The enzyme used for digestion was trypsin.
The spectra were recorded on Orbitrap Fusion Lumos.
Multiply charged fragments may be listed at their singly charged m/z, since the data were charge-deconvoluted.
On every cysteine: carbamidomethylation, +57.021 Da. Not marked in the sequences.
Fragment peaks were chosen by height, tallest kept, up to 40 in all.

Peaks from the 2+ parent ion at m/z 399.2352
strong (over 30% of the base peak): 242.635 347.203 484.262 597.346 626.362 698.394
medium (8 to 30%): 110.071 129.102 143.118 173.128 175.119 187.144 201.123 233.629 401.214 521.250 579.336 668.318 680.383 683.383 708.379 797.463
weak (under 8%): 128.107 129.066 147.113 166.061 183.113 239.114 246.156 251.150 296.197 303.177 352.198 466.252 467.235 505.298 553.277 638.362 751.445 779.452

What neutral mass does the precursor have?
796.456 Da, from (m/z − 1.00728) × 2.

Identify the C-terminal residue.
Arginine, written R.

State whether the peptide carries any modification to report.
Negative.

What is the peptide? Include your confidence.
VTIHTAR
P(correct): 0.99

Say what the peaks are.
484.262 = y4; 597.346 = y5; 698.394 = y6; 242.635 = y4++; 347.203 = y3; 797.463 = precursor; 173.128 = a2; 201.123 = b2; 175.119 = y1; 110.071 = imm(H); 233.629 = y4-H2O++; 680.383 = y6-H2O; 579.336 = y5-H2O; 251.150 = int(IH); 183.113 = b2-H2O; 466.252 = y4-H2O; 246.156 = y2; 467.235 = y4-NH3; 352.198 = int(TIH); 239.114 = int(HT); 296.197 = b3-H2O; 303.177 = b6-H2O++

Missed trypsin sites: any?
Zero.